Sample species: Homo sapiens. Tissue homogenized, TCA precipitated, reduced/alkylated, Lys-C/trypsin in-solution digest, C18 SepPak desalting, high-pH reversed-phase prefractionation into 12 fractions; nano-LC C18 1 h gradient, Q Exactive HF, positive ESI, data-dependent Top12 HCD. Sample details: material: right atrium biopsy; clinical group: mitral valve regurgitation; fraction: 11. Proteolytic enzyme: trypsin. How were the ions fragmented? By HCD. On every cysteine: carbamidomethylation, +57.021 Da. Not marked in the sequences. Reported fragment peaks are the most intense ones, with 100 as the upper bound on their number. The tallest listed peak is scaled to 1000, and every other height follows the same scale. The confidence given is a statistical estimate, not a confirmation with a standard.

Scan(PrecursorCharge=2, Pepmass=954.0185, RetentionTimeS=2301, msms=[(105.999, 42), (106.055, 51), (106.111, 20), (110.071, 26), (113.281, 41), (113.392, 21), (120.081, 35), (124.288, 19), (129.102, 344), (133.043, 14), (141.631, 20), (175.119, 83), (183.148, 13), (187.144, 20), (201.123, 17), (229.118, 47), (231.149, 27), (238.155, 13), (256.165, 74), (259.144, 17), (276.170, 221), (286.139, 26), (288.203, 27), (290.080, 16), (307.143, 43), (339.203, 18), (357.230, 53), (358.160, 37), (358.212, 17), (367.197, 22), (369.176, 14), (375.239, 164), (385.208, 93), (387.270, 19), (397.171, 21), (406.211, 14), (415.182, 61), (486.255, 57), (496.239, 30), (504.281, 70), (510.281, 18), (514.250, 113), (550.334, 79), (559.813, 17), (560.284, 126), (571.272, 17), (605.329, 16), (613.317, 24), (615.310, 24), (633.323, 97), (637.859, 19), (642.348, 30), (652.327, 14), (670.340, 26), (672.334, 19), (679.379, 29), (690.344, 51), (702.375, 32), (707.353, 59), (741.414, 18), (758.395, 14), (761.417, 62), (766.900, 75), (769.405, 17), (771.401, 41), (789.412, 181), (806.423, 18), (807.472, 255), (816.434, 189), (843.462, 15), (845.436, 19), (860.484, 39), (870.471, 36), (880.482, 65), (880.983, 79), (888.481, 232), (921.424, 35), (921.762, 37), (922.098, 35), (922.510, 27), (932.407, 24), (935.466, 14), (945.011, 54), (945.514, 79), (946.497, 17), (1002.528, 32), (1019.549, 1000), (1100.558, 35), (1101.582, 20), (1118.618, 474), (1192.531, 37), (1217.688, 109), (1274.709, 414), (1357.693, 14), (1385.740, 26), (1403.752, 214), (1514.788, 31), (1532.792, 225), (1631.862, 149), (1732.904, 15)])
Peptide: FKVEEGVVPDKEYVLR, almost certain
Modifications: none | Molecular formula: C88H139N21O26 | Calculated mass: 1906.0200 Da | Matched intensity: 78% | Bond coverage: 14 of 15 | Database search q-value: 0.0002 | From protein: Titin (TTN, Q8WZ42) | Protein positions: 15271-15286 | Species: Homo sapiens | Measured neutral mass: 1906.022 Da
Annotation:
m/z 1019.549: y_8
m/z 1118.618: y_9
m/z 1274.709: y_11
m/z 807.472: y_6
m/z 888.481: b_8
m/z 1532.792: y_13
m/z 276.170: b_2
m/z 1403.752: y_12
m/z 816.434: y_14++
m/z 789.412: b_7
m/z 375.239: b_3
m/z 1631.862: y_14
m/z 1217.688: y_10
m/z 633.323: b_5
m/z 385.208: internal-EGVV
m/z 175.119: y_1
m/z 550.334: y_4
m/z 880.983: y_15++ M+1
m/z 945.514: parent-H2O++ M+1
m/z 766.900: y_13++
m/z 256.165: internal-GVV
m/z 504.281: b_4
m/z 880.482: y_15++
m/z 761.417: a_7
m/z 415.182: internal-VEEG
m/z 486.255: internal-KVEE
m/z 945.011: parent-H2O++
m/z 357.230: b_3-H2O
m/z 690.344: b_6
m/z 229.118: internal-VE
m/z 771.401: b_7-H2O
m/z 860.484: a_8
m/z 358.160: internal-VEE
m/z 870.471: b_8-H2O
m/z 1100.558: b_10
m/z 120.081: imm(F)
m/z 702.375: y_12++
m/z 1002.528: y_8-NH3
m/z 1514.788: y_13-H2O
m/z 679.379: y_5
m/z 288.203: y_2
m/z 1385.740: y_12-H2O
m/z 286.139: internal-EGV
m/z 615.310: b_5-H2O
m/z 387.270: y_3
m/z 672.334: b_6-H2O
m/z 637.859: y_11++
m/z 510.281: y_8++
m/z 358.212: b_3-NH3
m/z 259.144: b_2-NH3
m/z 201.123: internal-VE-CO
m/z 559.813: y_9++
m/z 605.329: a_5
m/z 1732.904: b_15
m/z 1357.693: b_12